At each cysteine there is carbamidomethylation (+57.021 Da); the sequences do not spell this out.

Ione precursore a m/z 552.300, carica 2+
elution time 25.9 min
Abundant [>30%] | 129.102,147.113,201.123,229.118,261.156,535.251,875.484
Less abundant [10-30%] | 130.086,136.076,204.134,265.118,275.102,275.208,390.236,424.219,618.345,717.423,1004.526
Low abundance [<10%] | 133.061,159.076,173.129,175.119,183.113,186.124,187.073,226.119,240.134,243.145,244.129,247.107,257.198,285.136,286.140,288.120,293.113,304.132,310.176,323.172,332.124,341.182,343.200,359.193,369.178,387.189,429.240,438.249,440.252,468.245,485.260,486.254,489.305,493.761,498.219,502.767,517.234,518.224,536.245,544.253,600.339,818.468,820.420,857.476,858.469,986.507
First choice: VEGTVEVDKK - 0.99
Elemental formula: C47H82N12O18
Monoisotopic mass: 1102.5870 Da
Explained intensity: 54%
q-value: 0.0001
Order not fixed by the main ion series: none
Ion assignments:
ion	m/z
y1-H2O	129.102
y1-NH3	130.086
y1	147.113
internal GT	159.076
internal EG	187.073
a2	201.123
b2	229.118
internal DK	244.129
y2-H2O	257.198
y2	275.208
b3	286.140
internal EGT	288.120
internal VDK	343.200
a4	359.193
b4-H2O	369.178
b4	387.189
y3	390.236
y8-H2O^2+	429.240
y8^2+	438.249
b5-H2O	468.245
b5	486.254
y4	489.305
y9-H2O^2+	493.761
y9^2+	502.767
y5-H2O	600.339
y5	618.345
y6	717.423
y7	818.468
y8-H2O	857.476
y8	875.484
y9-H2O	986.507
y9	1004.526

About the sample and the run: Sample source (organism): Bombyx mori. Sample conditions: material: whole animal; time: egg, freshly laid (white); stage: egg. Protease used: trypsin. Fragmentation was carried out by HCD, with Orbitrap Exploris 480 as the instrument.